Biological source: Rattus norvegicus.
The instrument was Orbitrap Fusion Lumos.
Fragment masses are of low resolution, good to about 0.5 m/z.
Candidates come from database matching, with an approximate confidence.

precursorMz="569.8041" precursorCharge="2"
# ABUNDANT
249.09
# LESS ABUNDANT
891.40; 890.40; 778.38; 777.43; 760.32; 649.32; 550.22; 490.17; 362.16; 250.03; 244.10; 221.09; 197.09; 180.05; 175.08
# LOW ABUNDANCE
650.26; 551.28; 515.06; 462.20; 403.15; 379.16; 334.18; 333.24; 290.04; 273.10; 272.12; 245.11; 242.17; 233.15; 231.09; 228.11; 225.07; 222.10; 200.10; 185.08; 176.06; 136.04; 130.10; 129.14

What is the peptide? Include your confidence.
[Ammonia-loss]-QHIQVFIDR
Probability: 99%
Competing matches: none in contention

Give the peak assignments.
175.08 y1
221.09 a2
231.09 b2-18
249.09 b2
272.12 y2-18
273.10 y2-17
290.04 y2
362.16 b3
403.15 y3
462.20 a4
490.17 b4
550.22 y4
551.28 y4 isotope
649.32 y5
650.26 y5 isotope
760.32 y6-17
777.43 y6
778.38 y6 isotope
890.40 y7
891.40 y7 isotope

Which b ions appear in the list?
b2, b3 and b4.